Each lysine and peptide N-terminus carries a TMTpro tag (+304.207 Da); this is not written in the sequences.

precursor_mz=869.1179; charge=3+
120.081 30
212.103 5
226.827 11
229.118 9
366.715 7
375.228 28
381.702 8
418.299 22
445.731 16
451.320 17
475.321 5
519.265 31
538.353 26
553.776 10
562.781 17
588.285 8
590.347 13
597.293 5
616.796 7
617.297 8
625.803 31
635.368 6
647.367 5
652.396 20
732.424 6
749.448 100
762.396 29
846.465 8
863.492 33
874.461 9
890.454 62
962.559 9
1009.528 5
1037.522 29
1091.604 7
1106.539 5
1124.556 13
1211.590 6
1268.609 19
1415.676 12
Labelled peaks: 120.081 = Imm-F; 212.103 = internal-NP; 229.118 = internal-VE; 366.715 = y4-NH3^2+; 375.228 = y4^2+; 418.299 = b1; 451.320 = y1; 475.321 = b2; 538.353 = y2; 590.347 = b3; 635.368 = y3-NH3; 647.367 = b4; 652.396 = y3; 732.424 = y4-NH3; 749.448 = y4; 762.396 = b5; 846.465 = y5-NH3; 863.492 = y5; 890.454 = b6; 962.559 = y6; 1009.528 = a7; 1037.522 = b7; 1091.604 = y7; 1106.539 = b8-H2O; 1124.556 = b8; 1211.590 = b9; 1268.609 = b10; 1415.676 = b11
Candidate: IGDGDQFSSGFVEVNPNSK [confident]
PTMs: only the fixed ones; Molecular formula: C102[13C]14H179N25[15N]4O38; Calculated monoisotopic mass: 2604.3317 Da; Precursor mass error: +0.1 ppm; Explained intensity: 77%; Precursor neutral mass: 2604.332 Da

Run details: The digest was prepared with trypsin. Data acquired on Orbitrap Fusion Lumos.